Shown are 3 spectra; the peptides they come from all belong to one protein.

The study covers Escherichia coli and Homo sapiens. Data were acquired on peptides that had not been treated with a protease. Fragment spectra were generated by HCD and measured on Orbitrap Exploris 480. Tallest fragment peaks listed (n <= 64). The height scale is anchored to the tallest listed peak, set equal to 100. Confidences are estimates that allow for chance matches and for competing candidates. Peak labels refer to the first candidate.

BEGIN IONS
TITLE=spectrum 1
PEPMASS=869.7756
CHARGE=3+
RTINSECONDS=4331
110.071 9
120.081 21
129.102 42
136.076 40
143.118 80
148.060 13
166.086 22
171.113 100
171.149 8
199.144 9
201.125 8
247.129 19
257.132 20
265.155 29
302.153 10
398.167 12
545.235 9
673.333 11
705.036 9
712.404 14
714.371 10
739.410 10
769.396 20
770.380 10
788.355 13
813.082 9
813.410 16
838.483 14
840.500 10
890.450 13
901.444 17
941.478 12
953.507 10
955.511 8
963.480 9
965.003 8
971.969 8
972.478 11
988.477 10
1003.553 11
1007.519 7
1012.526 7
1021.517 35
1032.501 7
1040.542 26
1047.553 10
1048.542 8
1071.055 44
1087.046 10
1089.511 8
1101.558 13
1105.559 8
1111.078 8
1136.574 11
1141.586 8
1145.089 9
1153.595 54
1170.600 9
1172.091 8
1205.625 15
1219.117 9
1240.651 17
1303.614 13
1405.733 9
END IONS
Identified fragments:
* 166.09 = y1 +F
* 265.16 = y2 +V
* 712.40 = y6
* 840.50 = y7 +K
* 1003.55 = y8 +Y
* 1205.63 = y10 +SD
* 1405.73 = y12 +SL
* 1047.55 = y18^2
* 1153.60 = y20^2 +PD
* 769.40 = y20^3
* 1219.12 = y21^2 +M
* 813.08 = y21^3
* 171.11 = b2 +AV
* 302.15 = b3 +M
* 1089.51 = b10
* 1172.09 = b21^2
* 1101.56 = y9-NH3
* 1145.09 = y20-NH3^2
* 1032.50 = b19-NH3^2
* 143.12 = a2
* 171.15 = VV-CO internal
* 199.14 = VV internal
* 201.13 = IS internal
* 398.17 = PDGQ internal
* 545.24 = PDGQF internal
* 673.33 = PDGQFK internal
* 120.08 = imm. F
* 136.08 = imm. Y
* 813.41 = y21^3 13C
Suggested sequence: AVMPDGQFKDISLSDYKGKYVVF
Reliability: secure

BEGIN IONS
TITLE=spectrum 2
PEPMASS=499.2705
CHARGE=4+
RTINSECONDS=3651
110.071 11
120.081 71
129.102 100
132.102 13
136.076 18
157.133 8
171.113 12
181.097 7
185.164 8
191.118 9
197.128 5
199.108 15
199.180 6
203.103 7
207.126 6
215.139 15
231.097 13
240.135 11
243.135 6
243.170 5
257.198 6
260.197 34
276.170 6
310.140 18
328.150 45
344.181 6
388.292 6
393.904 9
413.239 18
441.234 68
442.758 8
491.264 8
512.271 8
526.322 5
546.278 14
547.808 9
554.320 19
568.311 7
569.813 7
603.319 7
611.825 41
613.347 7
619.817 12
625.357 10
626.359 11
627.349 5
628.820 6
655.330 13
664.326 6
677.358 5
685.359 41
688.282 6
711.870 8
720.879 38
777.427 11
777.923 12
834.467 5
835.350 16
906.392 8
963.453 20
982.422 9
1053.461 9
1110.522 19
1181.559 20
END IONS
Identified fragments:
* 132.10 = y1 +L
* 260.20 = y2 +K
* 388.29 = y3 +K
* 568.31 = y9^2
* 611.83 = y10^2 +S
* 685.36 = y11^2 +F
* 720.88 = y12^2 +A
* 777.43 = y13^2 +I
* 199.11 = b2 +PT
* 328.15 = b3 +E
* 441.23 = b4 +I
* 554.32 = b5 +I
* 625.36 = b6 +A
* 243.17 = y2-NH3
* 711.87 = y12-H2O^2
* 181.10 = b2-H2O
* 310.14 = b3-H2O
* 171.11 = a2
* 413.24 = a4
* 526.32 = a5
* 203.10 = TE-CO internal
* 215.14 = EI-CO internal
* 231.10 = TE internal
* 243.14 = EI internal
* 257.20 = KK internal
* 276.17 = FK internal
* 344.18 = TEI internal
* 120.08 = imm. F
* 777.92 = y13^2 13C
Suggested sequence: PTEIIAFSDRAEEFKKL
Reliability: secure

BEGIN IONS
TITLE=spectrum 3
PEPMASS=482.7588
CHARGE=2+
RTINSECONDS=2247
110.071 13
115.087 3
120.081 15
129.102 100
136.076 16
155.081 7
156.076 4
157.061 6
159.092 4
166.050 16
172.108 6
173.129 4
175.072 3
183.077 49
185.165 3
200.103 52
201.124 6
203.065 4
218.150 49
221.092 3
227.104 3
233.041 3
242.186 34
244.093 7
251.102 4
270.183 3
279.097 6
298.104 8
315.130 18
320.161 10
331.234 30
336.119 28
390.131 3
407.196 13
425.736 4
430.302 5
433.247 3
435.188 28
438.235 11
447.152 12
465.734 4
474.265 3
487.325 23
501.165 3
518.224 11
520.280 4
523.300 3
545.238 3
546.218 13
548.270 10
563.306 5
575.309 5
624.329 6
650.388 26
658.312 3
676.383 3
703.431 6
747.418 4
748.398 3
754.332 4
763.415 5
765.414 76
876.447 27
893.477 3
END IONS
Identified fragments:
* 218.15 = y2 +KA
* 331.23 = y3 +L
* 430.30 = y4 +V
* 487.33 = y5 +G
* 650.39 = y6 +Y
* 765.41 = y7 +D
* 893.48 = y8 +Q
* 200.10 = b2 +AQ
* 315.13 = b3 +D
* 438.24 = b8^2
* 201.12 = y2-NH3
* 876.45 = y8-NH3
* 183.08 = b2-NH3
* 298.10 = b3-NH3
* 172.11 = a2
* 221.09 = YG internal
* 242.19 = LK internal
* 244.09 = QD internal
* 251.10 = DY-CO internal
* 270.18 = GVL internal
* 279.10 = DY internal
* 320.16 = YGV internal
* 336.12 = DYG internal
* 433.25 = YGVL internal
* 435.19 = DYGV internal
* 136.08 = imm. Y
Suggested sequence: AQDYGVLKA
Reliability: secure

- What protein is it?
  Peroxiredoxin-1 (PRDX1, Q06830, Homo sapiens).

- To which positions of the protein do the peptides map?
  AVMPDGQFKDISLSDYKGKYVVF (19-41), PTEIIAFSDRAEEFKKL (53-69), AQDYGVLKA (113-121).

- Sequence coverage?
  49 out of 199 residues (25%).